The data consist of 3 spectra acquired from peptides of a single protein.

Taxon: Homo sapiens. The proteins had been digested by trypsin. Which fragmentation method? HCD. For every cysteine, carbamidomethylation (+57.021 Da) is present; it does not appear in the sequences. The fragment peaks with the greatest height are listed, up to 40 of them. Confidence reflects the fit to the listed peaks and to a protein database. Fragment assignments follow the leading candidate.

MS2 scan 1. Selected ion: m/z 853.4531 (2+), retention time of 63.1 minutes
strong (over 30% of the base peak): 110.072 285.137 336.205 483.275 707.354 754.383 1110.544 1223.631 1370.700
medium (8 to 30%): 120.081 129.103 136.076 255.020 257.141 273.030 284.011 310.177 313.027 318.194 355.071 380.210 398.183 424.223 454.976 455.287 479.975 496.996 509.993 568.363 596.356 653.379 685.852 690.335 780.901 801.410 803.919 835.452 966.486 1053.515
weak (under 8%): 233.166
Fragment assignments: 310.177 -> y2; 424.223 -> y3; 707.354 -> y5; 835.452 -> y6; 966.486 -> y7; 1053.515 -> y8; 1110.544 -> y9; 1223.631 -> y10; 1370.700 -> y11; 685.852 -> y11++; 754.383 -> y12++; 803.919 -> y13++; 336.205 -> b3; 483.275 -> b4; 596.356 -> b5; 653.379 -> b6; 129.103 -> y1-H2O; 318.194 -> b3-H2O; 568.363 -> a5; 257.141 -> int(HF-CO); 285.137 -> int(HF); 398.183 -> int(PWN); 110.072 -> H immonium; 120.081 -> F immonium; 136.076 -> Y immonium
Sequences that fit: {"VVHFLGSMKPWNYK": 0.99}

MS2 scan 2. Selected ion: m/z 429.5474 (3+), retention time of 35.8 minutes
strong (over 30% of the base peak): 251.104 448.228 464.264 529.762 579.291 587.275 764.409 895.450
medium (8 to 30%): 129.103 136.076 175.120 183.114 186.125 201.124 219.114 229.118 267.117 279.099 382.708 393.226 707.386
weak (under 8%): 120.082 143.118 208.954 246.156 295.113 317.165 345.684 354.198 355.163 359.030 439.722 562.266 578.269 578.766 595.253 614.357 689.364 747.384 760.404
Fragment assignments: 175.120 -> y1; 246.156 -> y2; 393.226 -> y3; 464.264 -> y4; 579.291 -> y5; 707.386 -> y6; 354.198 -> y6++; 764.409 -> y7; 382.708 -> y7++; 895.450 -> y8; 448.228 -> y8++; 529.762 -> y9++; 587.275 -> y10++; 229.118 -> b2; 562.266 -> y5-NH3; 345.684 -> y6-NH3++; 747.384 -> y7-NH3; 578.269 -> y10-H2O++; 578.766 -> y10-NH3++; 201.124 -> a2; 186.125 -> int(GK); 219.114 -> int(AF); 251.104 -> int(DY-CO); 267.117 -> int(YM-CO); 279.099 -> int(DY); 295.113 -> int(YM); 317.165 -> int(MGK); 120.082 -> F immonium; 136.076 -> Y immonium
Sequences that fit: {"IDYMGKDAFAR": 0.99}

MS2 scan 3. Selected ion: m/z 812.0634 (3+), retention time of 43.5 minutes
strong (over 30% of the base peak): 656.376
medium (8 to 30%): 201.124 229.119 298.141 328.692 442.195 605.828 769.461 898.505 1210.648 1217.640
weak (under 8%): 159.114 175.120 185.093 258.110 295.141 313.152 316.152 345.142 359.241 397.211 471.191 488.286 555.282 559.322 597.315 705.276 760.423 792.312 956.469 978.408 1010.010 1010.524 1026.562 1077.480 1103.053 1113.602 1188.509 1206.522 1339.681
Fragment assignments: 175.120 -> y1; 359.241 -> y3; 488.286 -> y4; 559.322 -> y5; 656.376 -> y6; 328.692 -> y6++; 769.461 -> y7; 898.505 -> y8; 1026.562 -> y9; 1113.602 -> y10; 1210.648 -> y11; 605.828 -> y11++; 1339.681 -> y12; 229.119 -> b2; 316.152 -> b3; 597.315 -> y11-NH3++; 298.141 -> b3-H2O; 397.211 -> b4-H2O; 1077.480 -> b10-H2O; 1206.522 -> b11-H2O; 201.124 -> a2; 185.093 -> int(PS); 258.110 -> int(QE); 295.141 -> int(PSQ-H2O); 313.152 -> int(PSQ); 345.142 -> int(SQE); 442.195 -> int(EPSQ); 555.282 -> int(PSQEL)
Sequences that fit: {"VESVSSEETFEPSQELPAEALR": 0.99}

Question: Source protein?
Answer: Glycogenin-2 (GYG2, O15488).

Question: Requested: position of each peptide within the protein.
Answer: VVHFLGSMKPWNYK (243-256), VESVSSEETFEPSQELPAEALR (418-439), IDYMGKDAFAR (481-491).

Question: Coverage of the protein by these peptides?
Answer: 47 of 501 residues, which is 9%.